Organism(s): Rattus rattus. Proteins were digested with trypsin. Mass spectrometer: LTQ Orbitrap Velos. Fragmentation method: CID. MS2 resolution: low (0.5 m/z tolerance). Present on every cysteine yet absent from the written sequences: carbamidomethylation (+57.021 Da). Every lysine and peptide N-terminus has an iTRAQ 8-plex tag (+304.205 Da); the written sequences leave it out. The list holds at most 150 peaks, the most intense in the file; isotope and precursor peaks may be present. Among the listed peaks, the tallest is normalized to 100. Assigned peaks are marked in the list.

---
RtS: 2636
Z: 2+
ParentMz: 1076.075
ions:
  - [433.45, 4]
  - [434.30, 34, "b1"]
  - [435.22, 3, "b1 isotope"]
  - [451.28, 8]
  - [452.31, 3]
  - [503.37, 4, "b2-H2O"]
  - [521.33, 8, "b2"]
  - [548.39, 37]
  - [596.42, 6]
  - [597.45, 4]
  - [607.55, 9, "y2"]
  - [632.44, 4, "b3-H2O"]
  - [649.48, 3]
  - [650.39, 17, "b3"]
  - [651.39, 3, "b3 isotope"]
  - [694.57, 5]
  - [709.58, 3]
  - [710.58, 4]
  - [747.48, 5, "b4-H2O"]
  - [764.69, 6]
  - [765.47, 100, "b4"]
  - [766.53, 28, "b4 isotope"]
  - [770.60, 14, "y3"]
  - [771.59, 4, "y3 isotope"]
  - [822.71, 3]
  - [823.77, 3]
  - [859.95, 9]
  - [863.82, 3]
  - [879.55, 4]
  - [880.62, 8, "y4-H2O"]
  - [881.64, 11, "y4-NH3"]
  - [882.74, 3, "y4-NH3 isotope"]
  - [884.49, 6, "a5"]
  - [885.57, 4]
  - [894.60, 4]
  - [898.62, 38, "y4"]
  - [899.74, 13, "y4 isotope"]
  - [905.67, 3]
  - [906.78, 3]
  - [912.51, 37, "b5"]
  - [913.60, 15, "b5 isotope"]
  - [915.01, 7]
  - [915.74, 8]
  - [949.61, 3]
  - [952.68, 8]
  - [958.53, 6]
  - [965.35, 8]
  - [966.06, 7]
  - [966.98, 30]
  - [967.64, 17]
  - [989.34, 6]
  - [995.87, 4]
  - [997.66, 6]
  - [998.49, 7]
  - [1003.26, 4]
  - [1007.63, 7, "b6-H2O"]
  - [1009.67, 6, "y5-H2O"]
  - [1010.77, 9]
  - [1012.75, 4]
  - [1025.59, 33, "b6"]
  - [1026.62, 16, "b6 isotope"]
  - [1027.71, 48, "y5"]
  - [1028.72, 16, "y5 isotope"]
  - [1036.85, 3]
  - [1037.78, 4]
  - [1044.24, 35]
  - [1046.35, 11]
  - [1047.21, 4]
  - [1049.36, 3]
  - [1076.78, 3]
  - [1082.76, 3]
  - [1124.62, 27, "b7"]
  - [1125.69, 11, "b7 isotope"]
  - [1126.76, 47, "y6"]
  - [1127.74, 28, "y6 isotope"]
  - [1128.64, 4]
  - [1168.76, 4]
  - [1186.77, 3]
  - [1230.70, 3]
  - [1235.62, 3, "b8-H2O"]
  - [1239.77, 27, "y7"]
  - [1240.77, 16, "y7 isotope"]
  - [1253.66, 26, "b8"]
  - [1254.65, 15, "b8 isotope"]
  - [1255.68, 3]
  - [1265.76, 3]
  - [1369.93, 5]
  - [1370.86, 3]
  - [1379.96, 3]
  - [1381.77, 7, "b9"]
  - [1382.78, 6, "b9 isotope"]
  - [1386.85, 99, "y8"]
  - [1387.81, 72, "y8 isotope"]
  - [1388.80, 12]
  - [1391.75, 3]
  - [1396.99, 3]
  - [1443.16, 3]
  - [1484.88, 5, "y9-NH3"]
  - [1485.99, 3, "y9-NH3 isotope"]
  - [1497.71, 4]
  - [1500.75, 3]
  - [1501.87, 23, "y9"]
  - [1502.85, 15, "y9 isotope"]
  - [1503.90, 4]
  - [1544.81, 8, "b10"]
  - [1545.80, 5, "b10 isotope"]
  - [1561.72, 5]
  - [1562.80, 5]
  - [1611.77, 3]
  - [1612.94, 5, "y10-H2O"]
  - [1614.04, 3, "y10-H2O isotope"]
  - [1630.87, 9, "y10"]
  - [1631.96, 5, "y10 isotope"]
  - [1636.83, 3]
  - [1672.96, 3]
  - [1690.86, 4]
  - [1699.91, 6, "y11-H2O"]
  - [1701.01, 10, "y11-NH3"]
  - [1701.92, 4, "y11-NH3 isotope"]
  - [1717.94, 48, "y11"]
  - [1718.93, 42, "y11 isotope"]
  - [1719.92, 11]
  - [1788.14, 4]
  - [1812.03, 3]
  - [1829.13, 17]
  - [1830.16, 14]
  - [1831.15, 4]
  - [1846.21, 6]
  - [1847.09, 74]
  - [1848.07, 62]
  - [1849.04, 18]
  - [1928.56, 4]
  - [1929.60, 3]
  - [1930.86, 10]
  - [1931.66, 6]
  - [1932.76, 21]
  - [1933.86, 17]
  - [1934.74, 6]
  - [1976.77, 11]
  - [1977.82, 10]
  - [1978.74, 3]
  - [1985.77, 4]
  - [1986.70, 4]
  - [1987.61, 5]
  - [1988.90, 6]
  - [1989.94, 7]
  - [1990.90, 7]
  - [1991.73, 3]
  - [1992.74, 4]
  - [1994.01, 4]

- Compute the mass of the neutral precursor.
  (m/z − 1.00728) × 2 = 2150.135 Da.

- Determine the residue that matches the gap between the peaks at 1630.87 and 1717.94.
  Between the peaks lies a gap of 87.07, matching serine (S), for which the residue mass is 87.03.

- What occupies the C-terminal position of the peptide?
  Arginine, symbol R.

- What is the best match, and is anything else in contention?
  1. ESEDFIVEQYKR | 99%

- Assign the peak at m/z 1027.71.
  m/z: 1027.71 | Ion: y5 | Description: the last 5 residues (EQYKR), charge 1+